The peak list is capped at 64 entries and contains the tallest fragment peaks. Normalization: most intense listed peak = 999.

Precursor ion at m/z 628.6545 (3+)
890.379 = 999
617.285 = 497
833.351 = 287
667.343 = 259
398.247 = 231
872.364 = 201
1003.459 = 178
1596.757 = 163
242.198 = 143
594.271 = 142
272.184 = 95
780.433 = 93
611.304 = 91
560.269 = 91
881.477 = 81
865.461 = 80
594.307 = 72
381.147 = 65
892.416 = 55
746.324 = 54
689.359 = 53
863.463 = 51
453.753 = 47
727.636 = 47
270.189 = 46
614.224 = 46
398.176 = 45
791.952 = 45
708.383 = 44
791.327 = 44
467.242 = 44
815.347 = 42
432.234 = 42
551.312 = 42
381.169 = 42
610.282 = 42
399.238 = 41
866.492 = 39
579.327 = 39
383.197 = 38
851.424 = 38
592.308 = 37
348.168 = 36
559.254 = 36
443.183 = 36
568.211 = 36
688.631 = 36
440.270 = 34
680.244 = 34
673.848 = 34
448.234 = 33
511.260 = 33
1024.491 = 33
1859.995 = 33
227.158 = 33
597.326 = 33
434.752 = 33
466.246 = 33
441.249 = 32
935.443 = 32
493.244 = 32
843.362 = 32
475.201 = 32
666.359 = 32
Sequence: [Carbamidomethyl]-LVQPGDLTLGSEGC[Carbamidomethyl]QPR, leaning
Observed mass: 1882.942 Da
Identified fragments:
560.269	y4
617.285	y5
746.324	y6
833.351	y7
890.379	y8
1003.459	y9
398.247	b3
667.343	b6
780.433	b7
881.477	b8
383.197	y3-NH3
815.347	y7-H2O
872.364	y8-H2O
1596.757	y15-H2O
863.463	b8-H2O
597.326	internal PGDLTL

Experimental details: The biological material was derived from Mus musculus. Recorded for this sample: material: zona pellucida from MII oocytes. Protease: trypsin.